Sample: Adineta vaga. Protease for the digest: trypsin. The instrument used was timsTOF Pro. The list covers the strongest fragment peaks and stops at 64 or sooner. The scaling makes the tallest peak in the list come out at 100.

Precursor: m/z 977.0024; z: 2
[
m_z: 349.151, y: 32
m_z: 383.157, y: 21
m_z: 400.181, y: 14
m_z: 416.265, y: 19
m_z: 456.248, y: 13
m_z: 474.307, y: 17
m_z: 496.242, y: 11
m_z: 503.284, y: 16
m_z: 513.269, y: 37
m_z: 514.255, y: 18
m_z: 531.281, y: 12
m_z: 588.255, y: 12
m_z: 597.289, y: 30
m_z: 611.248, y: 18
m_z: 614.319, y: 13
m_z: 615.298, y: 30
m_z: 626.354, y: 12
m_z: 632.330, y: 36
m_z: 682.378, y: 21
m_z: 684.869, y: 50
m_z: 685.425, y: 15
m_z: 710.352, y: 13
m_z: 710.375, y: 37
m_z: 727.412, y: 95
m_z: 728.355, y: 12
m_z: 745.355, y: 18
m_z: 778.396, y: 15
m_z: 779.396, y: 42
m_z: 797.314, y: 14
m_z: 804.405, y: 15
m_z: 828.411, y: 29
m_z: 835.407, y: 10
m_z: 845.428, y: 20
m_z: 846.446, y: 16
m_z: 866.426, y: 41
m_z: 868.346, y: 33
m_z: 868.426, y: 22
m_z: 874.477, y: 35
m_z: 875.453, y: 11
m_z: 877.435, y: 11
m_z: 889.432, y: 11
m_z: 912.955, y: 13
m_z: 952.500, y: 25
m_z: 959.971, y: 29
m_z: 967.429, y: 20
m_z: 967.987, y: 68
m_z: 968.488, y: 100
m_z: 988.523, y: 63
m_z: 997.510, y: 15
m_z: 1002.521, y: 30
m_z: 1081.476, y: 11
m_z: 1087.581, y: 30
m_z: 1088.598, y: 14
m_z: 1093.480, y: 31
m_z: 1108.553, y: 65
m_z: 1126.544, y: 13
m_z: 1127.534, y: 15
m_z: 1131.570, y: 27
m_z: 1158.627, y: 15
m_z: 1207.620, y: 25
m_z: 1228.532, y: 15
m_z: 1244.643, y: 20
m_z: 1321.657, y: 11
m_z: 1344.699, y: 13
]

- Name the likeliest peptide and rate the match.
  * QTSTLTNVELSFENEIK (prob. 99%)

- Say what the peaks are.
    503.284 y4
  779.396 y6
  866.426 y7
  1108.553 y9
  1207.620 y10
  912.955 y16++
  531.281 b5
  632.330 b6
  845.428 b8
  1087.581 b10
  1321.657 b12
  400.181 b4-H2O
  513.269 b5-H2O
  514.255 b5-NH3
  614.319 b6-H2O
  615.298 b6-NH3
  728.355 b7-H2O
  828.411 b8-NH3
  967.987 parent-H2O++
  968.488 parent-NH3++
  456.248 internal NVEL

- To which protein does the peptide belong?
  CUE domain-containing protein (IZO911_LOCUS13712, A0A818RZ87, Adineta steineri), residues 275 to 291; it is shared, with other genes numbering 4.

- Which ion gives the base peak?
  m/z 968.488 is identified as parent-NH3++, representing the whole peptide after loss of ammonia.